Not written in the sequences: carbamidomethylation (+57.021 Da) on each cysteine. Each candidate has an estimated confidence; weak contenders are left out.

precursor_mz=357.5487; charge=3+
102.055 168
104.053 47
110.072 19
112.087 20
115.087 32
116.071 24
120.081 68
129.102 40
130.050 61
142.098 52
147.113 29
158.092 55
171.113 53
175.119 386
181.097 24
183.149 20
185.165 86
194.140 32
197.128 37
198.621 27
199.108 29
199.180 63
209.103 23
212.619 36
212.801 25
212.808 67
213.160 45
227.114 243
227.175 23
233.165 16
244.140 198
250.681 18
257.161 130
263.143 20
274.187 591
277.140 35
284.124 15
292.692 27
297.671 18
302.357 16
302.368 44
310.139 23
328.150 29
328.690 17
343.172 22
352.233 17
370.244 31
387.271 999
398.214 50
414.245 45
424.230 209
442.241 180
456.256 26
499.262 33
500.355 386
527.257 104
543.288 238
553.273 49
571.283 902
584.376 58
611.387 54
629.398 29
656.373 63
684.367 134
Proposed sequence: SRPTEIIVR (0.99)
Elemental formula: C46H83N15O14 | Share of listed intensity explained: 84% | Peptide ends: one end was not made by the enzyme
Labelled peaks: 175.119 y1+; 274.187 y2+; 387.271 y3+; 194.140 y3++; 500.355 y4+; 250.681 y4++; 629.398 y5+; 244.140 b2+; 442.241 b4+; 571.283 b5+; 684.367 b6+; 158.092 y1-NH3+; 257.161 y2-NH3+; 370.244 y3-NH3+; 611.387 y5-H2O+; 227.114 b2-NH3+; 424.230 b4-H2O+; 212.619 b4-H2O++; 553.273 b5-H2O+; 277.140 b5-H2O++; 414.245 a4+; 543.288 a5+; 656.373 a6+; 171.113 int(PT-CO); 181.097 int(PT-H2O); 185.165 int(IV-CO); 199.108 int(PT); 199.180 int(II-CO); 213.160 int(IV); 227.175 int(II); 310.139 int(PTE-H2O); 328.150 int(PTE); 102.055 immonium E; 112.087 immonium R-NH3

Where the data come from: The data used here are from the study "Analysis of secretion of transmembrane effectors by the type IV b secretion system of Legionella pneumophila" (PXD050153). Taxon: Legionella pneumophila. The protein sample was treated with trypsin for digestion. The fragmentation method was HCD, and the measurements were made on Q Exactive.